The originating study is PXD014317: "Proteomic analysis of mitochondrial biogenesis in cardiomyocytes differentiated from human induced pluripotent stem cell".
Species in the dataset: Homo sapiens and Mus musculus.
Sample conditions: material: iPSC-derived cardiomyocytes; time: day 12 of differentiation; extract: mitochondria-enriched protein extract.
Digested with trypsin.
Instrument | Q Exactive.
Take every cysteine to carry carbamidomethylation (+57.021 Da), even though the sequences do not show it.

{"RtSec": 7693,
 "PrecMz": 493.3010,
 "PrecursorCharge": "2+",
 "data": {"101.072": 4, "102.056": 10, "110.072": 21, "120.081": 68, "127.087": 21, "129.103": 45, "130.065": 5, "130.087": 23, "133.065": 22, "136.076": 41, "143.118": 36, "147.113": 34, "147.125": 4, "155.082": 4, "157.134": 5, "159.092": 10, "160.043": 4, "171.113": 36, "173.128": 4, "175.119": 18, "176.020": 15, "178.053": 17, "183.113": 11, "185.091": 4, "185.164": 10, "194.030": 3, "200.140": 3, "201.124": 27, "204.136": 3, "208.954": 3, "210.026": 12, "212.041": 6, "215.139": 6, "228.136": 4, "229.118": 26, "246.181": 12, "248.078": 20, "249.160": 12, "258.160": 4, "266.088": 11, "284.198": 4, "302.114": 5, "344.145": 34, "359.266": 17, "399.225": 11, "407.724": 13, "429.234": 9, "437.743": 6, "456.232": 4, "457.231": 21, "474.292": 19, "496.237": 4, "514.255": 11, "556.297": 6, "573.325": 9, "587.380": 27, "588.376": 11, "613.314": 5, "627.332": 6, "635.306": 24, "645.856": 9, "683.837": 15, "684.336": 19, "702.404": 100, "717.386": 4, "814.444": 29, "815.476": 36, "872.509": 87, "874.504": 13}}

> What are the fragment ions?
129.103 [y_1-H2O], 130.087 [y_1-NH3], 143.118 [a_2], 147.113 [y_1], 171.113 [b_2], 246.181 [y_2], 284.198 [b_3], 344.145 [int. LN(deam)D], 359.266 [y_3], 399.225 [b_4], 457.231 [int. LN(deam)DI], 496.237 [b_5-H2O], 514.255 [b_5], 587.380 [y_5], 627.332 [b_6], 702.404 [y_6], 872.509 [y_8]

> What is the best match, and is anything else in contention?
LGLN(deam)DILVK
Estimated confidence: near certain, 99%

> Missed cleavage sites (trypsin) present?
Missed cleavages: none.